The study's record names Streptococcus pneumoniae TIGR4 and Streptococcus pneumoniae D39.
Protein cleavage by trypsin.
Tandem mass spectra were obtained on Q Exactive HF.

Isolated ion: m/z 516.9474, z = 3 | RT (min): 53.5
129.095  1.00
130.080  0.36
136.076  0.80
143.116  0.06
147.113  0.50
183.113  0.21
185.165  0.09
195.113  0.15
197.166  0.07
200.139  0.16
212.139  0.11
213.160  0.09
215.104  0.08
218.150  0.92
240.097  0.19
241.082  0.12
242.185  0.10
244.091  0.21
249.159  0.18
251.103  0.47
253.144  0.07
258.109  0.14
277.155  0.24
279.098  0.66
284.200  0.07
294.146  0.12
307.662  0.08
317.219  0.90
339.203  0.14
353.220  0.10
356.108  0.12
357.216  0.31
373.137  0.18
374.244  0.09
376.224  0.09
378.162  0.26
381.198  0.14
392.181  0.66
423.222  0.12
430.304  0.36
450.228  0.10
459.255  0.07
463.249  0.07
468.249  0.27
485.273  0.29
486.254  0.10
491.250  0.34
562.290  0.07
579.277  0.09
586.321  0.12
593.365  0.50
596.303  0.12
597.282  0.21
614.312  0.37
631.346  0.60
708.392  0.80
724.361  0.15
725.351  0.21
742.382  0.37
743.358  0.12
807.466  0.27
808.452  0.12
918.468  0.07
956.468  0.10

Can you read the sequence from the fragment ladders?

The 3+ precursor at m/z 516.9474 corresponds to a neutral mass of 1547.820 Da.

y series read C-terminus first; origin at water plus a proton (19.018):
y1 147.113: +128.095 = K
y2 218.150: +71.037 = A
y3 317.219: +99.069 = V
y4 430.304: +113.085 = L/I
y5 593.365: +163.061 = Y
y6 708.392: +115.027 = D
y7 807.466: +99.074 = V
Last y -> MH+ (whole peptide): 741.36 = a gap of unknown composition

The b series goes from the N-terminus, and its starting value is a proton (1.007):
b2 242.185: +241.178 = possibly K + L/I
b3 357.216: +115.031 = D
b4 485.273: +128.057 = Q
b5 614.312: +129.039 = E
b6 742.382: +128.070 = Q
b8 956.468: +214.086 = possibly D + V

The steps fix [241.178]DQEQVDYLVAK, where a mass stands for residues that they leave open. L stands for leucine or isoleucine, which have the same mass.

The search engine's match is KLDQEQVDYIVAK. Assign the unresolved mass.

241.178: KL, 241.179 by calculation
The whole peptide comes to 1547.820 Da, against 1547.820 measured.

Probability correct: 99%
Labelled peaks: {"imm Y": 136.076, "y1": 147.113, "internal-IV-CO": 185.165, "y2-H2O": 200.139, "internal-IV": 213.160, "internal-VD": 215.104, "y2": 218.150, "internal-QE-H2O": 240.097, "b2": 242.185, "internal-DQ": 244.091, "internal-YI-CO": 249.159, "internal-DY-CO": 251.103, "internal-QE": 258.109, "internal-YI": 277.155, "internal-DY": 279.098, "internal-IVA": 284.200, "b5++": 307.662, "y3": 317.219, "b3-H2O": 339.203, "b3": 357.216, "internal-DQE": 373.137, "internal-YIV": 376.224, "internal-DYI": 392.181, "y4": 430.304, "y8-H2O++": 459.255, "b4-NH3": 468.249, "b4": 485.273, "internal-VDYI": 491.250, "a5": 586.321, "y5": 593.365, "b5-H2O": 596.303, "b5-NH3": 597.282, "b5": 614.312, "y6": 708.392, "b6-H2O": 724.361, "b6-NH3": 725.351, "b6": 742.382, "y7": 807.466, "b8": 956.468}